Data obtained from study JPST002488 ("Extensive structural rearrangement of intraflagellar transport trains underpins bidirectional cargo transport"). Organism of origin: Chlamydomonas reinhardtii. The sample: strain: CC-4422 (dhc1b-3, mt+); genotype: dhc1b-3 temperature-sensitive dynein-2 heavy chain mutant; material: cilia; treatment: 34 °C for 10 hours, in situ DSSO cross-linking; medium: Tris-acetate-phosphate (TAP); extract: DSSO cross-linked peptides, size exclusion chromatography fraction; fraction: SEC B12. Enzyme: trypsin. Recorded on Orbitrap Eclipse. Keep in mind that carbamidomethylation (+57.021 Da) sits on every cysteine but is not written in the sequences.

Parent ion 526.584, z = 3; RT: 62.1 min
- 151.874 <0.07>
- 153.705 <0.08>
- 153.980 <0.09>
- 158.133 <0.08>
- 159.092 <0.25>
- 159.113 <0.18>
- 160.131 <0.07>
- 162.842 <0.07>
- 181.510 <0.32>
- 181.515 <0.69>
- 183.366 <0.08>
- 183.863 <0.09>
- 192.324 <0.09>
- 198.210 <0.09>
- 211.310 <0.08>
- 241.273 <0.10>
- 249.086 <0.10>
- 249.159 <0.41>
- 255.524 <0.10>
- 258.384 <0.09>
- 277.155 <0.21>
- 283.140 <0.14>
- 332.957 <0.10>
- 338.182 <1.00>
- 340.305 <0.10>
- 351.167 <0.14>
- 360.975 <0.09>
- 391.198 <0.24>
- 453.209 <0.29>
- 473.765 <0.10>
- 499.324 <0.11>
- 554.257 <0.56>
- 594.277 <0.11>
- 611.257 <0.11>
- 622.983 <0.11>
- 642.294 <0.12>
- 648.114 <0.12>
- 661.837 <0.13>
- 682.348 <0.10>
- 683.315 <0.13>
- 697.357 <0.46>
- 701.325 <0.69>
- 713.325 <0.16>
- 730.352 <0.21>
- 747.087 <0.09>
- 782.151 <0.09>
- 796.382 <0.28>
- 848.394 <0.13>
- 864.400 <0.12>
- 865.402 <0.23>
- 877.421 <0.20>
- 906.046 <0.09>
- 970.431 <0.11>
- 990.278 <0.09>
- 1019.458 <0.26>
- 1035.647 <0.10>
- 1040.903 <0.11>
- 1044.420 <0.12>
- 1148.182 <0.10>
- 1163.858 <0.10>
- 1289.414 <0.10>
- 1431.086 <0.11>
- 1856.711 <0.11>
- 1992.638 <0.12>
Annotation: 338.182 (y2 +YR), 453.209 (y3 +D), 554.257 (y4 +T), 701.325 (y5 +F), 351.167 (y5++), 848.394 (y6 +F), 1019.458 (y9 +GGG), 594.277 (y11++ +PA), 277.155 (b2 +LY), 391.198 (b3 +N), 730.352 (b8), 877.421 (b9 +F), 683.315 (y5-H2O), 642.294 (y12-H2O++), 713.325 (b8-NH3), 249.159 (a2), 283.140 (internal NPA)
Rank 1: LYNPAGGGFFTDYR (prob. 0.99)
Modified residues: none
Chemical formula: C74H100N18O21
Share of listed intensity explained: 44%
Backbone bonds with an ion: 8 of 13
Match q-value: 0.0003
Residues whose order the peaks leave open: L1-Y2, P4-A5, Y13-R14